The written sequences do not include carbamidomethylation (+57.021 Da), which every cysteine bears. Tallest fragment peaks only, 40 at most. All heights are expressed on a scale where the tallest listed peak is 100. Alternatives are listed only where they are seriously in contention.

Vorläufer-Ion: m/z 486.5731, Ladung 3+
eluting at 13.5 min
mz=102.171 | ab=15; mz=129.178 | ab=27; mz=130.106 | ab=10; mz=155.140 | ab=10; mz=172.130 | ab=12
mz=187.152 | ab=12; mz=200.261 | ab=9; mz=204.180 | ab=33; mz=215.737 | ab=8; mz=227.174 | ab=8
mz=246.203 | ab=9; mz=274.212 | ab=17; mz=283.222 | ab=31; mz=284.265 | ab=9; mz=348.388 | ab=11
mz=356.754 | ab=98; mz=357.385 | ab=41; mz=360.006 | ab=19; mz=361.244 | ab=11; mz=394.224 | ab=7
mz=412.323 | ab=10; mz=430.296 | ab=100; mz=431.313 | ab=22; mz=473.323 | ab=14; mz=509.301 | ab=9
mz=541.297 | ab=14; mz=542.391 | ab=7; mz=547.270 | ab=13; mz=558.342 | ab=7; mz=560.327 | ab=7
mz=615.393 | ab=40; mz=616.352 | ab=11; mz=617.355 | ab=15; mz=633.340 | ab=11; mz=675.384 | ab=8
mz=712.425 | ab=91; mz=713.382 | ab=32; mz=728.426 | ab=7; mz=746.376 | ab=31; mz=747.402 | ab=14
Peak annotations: none
Best hit: AKCLSGEPGQPEGK - 60%; alternatively anything else - 40%

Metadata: Conditions of this sample: run type: standard. Peptides were fragmented with HCD. Origin: chemical peptide synthesis.